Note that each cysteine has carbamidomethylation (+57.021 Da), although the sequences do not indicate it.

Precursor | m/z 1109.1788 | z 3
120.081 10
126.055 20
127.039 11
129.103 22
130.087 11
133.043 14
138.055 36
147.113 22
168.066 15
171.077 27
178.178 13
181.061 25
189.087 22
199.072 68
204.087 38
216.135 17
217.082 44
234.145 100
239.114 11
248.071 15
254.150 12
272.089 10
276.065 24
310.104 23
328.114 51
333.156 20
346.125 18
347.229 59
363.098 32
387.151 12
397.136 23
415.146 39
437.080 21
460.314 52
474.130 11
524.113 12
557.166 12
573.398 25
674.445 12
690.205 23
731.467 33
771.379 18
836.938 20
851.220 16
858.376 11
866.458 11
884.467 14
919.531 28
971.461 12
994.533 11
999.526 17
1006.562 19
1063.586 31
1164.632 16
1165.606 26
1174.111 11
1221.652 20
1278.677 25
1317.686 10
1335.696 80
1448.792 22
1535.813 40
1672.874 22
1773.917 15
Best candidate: none found
Precursor neutral mass: 3324.515 Da

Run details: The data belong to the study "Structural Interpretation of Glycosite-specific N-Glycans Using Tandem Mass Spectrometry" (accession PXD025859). Sample conditions: organism: Mus musculus; material: brain; treatment: hexosaminidase. The proteins were cleaved with trypsin. Spectra from Orbitrap Fusion Lumos, fragmentation method HCD.